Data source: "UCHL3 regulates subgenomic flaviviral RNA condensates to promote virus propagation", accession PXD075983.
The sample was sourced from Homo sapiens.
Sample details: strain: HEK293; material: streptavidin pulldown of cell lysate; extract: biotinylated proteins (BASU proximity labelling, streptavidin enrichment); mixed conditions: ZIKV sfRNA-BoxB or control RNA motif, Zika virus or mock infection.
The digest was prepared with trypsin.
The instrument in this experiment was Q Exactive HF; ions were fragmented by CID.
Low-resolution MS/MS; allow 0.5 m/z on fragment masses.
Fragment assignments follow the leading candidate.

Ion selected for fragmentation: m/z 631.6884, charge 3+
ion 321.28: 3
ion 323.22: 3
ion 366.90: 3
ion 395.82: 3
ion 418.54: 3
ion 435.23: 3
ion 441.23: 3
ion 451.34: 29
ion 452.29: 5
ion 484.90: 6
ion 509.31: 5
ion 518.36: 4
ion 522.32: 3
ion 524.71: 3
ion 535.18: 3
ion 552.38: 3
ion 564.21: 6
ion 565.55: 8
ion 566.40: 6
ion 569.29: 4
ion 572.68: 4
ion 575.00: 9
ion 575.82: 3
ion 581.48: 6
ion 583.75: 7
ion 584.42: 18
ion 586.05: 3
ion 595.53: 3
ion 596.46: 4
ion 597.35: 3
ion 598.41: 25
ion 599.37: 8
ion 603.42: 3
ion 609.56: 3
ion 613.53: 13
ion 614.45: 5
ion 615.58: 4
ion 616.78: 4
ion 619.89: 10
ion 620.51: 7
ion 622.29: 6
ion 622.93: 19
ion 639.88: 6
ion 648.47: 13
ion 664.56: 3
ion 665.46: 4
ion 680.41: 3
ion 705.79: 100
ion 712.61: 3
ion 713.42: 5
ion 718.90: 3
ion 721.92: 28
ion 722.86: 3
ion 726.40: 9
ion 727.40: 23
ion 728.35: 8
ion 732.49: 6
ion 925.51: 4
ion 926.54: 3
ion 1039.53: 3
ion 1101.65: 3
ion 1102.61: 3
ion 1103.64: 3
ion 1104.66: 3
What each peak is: 451.34 y1; 598.41 y2; 726.40 y3; 484.90 y5++; 727.40 b3; 925.51 b5; 1039.53 b6; 575.00 y7-H2O++; 728.35 b3 isotope
Putative IDs:
1) [TMTpro]-FFQPTNQQFK[TMTpro] (0.99)
Formula: C77[13C]14H135N17[15N]4O22; Cleavages seen: 6 of 9; Source protein: THO complex subunit 1 (THOC1, Q96FV9); Protein's organism: Homo sapiens; Specificity: one end was not made by the enzyme